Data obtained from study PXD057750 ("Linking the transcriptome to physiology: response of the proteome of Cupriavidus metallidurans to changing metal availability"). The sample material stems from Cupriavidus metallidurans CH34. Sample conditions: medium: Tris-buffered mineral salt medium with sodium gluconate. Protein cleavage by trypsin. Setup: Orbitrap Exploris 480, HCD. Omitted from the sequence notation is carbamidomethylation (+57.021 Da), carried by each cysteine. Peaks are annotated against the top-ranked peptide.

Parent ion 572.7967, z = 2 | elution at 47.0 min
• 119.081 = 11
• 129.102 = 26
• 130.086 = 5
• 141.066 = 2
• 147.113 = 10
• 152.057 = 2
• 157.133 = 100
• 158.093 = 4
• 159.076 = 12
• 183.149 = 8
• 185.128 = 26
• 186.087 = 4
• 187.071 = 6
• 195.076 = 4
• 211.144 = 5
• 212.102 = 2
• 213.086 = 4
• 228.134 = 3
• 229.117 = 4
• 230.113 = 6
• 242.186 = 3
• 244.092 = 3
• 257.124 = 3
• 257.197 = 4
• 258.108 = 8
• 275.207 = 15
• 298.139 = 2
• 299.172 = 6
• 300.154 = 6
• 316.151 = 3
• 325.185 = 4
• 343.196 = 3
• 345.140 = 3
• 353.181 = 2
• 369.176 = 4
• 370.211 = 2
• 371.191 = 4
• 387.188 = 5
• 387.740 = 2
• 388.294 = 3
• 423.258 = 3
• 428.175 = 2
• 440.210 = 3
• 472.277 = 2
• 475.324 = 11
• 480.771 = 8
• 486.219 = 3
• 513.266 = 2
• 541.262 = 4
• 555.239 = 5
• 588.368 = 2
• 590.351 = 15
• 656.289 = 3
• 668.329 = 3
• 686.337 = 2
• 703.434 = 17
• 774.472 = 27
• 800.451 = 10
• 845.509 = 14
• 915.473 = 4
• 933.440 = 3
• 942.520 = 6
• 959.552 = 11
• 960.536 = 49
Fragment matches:
y1 +K 147.113
y5 588.368
y7 +PD 800.451
y8 +D 915.473
b2 +TQ 230.113
b3 +D 345.140
y1-H2O 129.102
y1-NH3 130.086
y2-H2O 242.186
y6-H2O++ 343.196
y9-H2O++ 513.266
b2-H2O 212.102
b2-NH3 213.086
ID: TQDPDTNIIK (moderate)
Neutral mass: 1143.579 Da